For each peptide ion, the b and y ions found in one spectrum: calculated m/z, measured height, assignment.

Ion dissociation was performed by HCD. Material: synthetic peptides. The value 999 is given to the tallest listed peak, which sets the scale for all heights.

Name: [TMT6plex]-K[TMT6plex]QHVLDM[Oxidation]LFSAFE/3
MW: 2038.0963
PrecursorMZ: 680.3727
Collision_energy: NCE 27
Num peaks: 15
148.060 218 y1+
295.129 999 y2+
366.166 69 y3+
426.776 23 b3++
453.198 69 y4+
476.311 69 b4++
532.853 57 b5++
590.366 218 b6++
600.266 23 y5+
663.884 390 b7++
720.426 850 b8++
793.960 586 b9++
837.476 448 b10++
872.995 976 b11++
946.529 92 b12++

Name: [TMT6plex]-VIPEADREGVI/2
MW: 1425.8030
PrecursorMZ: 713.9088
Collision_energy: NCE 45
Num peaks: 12
231.170 140 y2+
329.239 999 b1+
442.323 410 b2+
573.336 370 y5+
668.418 60 b4+
688.362 20 y6+
739.455 20 b5+
759.400 50 y7+
854.482 60 b6+
888.442 10 y8+
985.495 80 y9+
1098.579 20 y10+

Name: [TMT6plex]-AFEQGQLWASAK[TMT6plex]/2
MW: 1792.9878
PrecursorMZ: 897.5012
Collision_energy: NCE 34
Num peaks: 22
301.207 809 b1+
376.276 809 y1+
447.313 490 y2+
448.276 480 b2+
534.345 969 y3+
577.318 869 b3+
605.382 999 y4+
705.377 569 b4+
762.398 320 b5+
791.461 919 y5+
890.457 959 b6+
904.545 500 y6+
1003.541 849 b7+
1032.604 140 y7+
1089.625 500 y8+
1189.620 430 b8+
1217.684 280 y9+
1260.657 340 b9+
1346.727 190 y10+
1347.689 200 b10+
1418.727 90 b11+
1493.795 180 y11+

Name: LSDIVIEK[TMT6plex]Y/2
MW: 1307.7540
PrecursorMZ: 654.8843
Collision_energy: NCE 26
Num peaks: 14
201.123 90 b2+
316.150 400 b3+
429.234 200 b4+
528.303 220 b5+
539.339 280 y2+
564.347 50 b8++
641.387 50 b6+
668.382 689 y3+
770.429 20 b7+
781.466 999 y4+
880.534 639 y5+
993.618 70 y6+
1108.645 60 y7+
1195.677 20 y8+

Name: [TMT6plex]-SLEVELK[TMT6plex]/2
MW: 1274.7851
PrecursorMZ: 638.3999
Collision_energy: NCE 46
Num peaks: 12
317.202 859 b1+
376.276 440 y1+
430.286 390 b2+
489.360 270 y2+
559.329 999 b3+
618.402 140 y3+
658.397 250 b4+
717.471 80 y4+
787.440 230 b5+
846.513 40 y5+
900.524 20 b6+
959.597 20 y6+

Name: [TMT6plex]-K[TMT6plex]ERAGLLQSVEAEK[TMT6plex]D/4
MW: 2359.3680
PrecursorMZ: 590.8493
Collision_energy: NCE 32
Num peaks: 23
134.045 50 y1+
346.195 20 y4++
371.910 20 b6+++
409.604 40 b7+++
452.291 589 b8+++
472.308 100 b4++
481.301 899 b9+++
491.303 559 y2+
514.324 260 b10+++
557.338 699 b11+++
581.017 100 b12+++
613.903 230 b7++
620.345 450 y3+
624.031 40 b13+++
677.932 420 b8++
691.382 699 y4+
721.448 999 b9++
770.982 260 b10++
820.425 669 y5+
835.504 250 b11++
871.022 60 b12++
919.493 50 y6+
1006.525 60 y7+

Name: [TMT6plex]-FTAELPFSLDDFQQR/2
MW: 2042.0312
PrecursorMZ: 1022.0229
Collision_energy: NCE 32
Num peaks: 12
175.119 222 y1+
377.239 333 b1+
478.286 222 b2+
549.323 222 b3+
578.305 777 y4+
678.366 888 b4+
693.331 666 y5+
791.450 999 b5+
1252.596 666 y10+
1350.714 222 b10+
1365.680 111 y11+
1465.741 222 b11+

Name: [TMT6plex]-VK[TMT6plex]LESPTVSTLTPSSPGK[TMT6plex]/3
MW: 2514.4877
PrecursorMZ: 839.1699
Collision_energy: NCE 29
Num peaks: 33
265.679 50 y3++
309.195 20 y4++
329.239 20 b1+
343.752 10 b2++
376.276 60 y1+
400.294 10 b3++
401.237 130 y6++
433.297 40 y2+
451.761 50 y7++
464.815 100 b4++
508.331 80 b5++
530.350 470 y3+
556.858 10 b6++
607.381 240 b7++
617.382 150 y4+
656.916 280 b8++
686.497 10 b2+
700.432 270 b9++
704.414 130 y5+
750.956 320 b10++
801.467 999 y6+
807.498 210 b11++
858.021 250 b12++
902.514 310 y7+
928.623 60 b4+
1116.646 40 y9+
1203.678 60 y10+
1213.756 40 b7+
1312.824 60 b8+
1399.856 40 b9+
1500.904 40 b10+
1613.988 40 b11+
1715.036 60 b12+

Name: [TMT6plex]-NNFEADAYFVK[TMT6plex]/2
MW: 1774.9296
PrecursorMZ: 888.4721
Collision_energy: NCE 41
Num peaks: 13
344.213 579 b1+
376.276 999 y1+
458.256 539 b2+
475.344 290 y2+
605.324 260 b3+
622.413 230 y3+
734.367 390 b4+
785.476 160 y4+
805.404 90 b5+
856.513 110 y5+
920.431 799 b6+
991.468 340 b7+
1154.532 110 b8+

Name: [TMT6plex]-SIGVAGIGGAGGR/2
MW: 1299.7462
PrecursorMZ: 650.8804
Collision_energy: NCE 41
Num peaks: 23
175.119 340 y1+
232.140 40 y2+
289.162 100 y3+
317.202 999 b1+
360.199 70 y4+
417.220 80 y5+
430.286 270 b2+
474.242 190 y6+
487.308 569 b3+
586.376 420 b4+
587.326 30 y7+
644.347 210 y8+
657.413 260 b5+
714.435 629 b6+
715.385 290 y9+
814.453 90 y10+
827.519 100 b7+
871.474 390 y11+
884.540 60 b8+
941.562 80 b9+
984.559 190 y12+
1012.599 30 b10+
1069.620 20 b11+